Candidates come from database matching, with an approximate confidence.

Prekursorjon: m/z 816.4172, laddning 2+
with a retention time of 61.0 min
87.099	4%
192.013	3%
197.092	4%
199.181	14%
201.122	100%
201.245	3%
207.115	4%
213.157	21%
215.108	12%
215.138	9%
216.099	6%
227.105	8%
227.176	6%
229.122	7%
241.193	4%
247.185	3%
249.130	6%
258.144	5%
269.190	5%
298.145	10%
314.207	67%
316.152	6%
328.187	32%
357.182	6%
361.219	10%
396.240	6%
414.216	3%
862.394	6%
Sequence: unidentified
Precursor neutral mass: 1630.820 Da

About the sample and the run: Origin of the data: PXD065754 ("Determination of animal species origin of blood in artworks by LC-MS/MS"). Sample details: extract: tryptic peptide digest. The digestion used trypsin. The peptides were measured on timsTOF HT.